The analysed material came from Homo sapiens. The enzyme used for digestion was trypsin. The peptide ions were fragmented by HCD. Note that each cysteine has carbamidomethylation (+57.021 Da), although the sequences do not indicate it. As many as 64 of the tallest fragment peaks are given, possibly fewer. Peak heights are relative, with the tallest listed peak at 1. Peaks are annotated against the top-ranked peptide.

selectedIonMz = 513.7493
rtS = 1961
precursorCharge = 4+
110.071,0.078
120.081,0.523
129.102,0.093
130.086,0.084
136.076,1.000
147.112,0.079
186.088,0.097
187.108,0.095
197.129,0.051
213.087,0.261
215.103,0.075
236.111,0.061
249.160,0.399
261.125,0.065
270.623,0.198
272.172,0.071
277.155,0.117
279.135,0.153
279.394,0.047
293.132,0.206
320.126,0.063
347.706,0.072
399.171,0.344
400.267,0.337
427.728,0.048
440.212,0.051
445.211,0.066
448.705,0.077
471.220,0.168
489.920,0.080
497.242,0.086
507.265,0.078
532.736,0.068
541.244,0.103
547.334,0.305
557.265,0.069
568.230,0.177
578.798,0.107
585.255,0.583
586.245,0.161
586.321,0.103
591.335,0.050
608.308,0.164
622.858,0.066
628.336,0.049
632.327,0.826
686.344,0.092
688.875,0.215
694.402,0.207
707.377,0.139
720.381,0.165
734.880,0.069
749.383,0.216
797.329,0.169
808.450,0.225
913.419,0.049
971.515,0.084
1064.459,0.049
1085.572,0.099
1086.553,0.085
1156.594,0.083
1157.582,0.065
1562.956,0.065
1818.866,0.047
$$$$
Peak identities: {"imm F": 120.081, "y1-H2O": 129.102, "y1-NH3": 130.086, "imm Y": 136.076, "y1": 147.112, "AN internal": 186.088, "DV-CO internal": 187.108, "PD internal": 213.087, "DV internal": 215.103, "b4^2+": 236.111, "b5^2+": 293.132, "y5^2+": 347.706, "b7^2+": 399.171, "y3": 400.267, "b8^2+": 448.705, "b4": 471.220, "y12^3+": 489.920, "b10-NH3^2+": 532.736, "b10^2+": 541.244, "y4": 547.334, "a5": 557.265, "b5-NH3": 568.230, "y9^2+": 578.798, "b5": 585.255, "y10^2+": 628.336, "y5": 694.402, "b7": 797.329, "y6": 808.450, "y7": 971.515, "b10-NH3": 1064.459, "y8": 1085.572, "y9": 1156.594}
Matches:
- PRCGNPDVANYNFFPRK	0.99
Calculated monoisotopic mass: 2050.9796 Da
Mass error: -5.6 ppm
Intensity explained: 59%
Cleavages seen: 11 of 16
Taxon: Homo sapiens
Measured neutral mass: 2050.968 Da
Order not fixed by the main ion series: P1-G4, P6-D7, P15-R16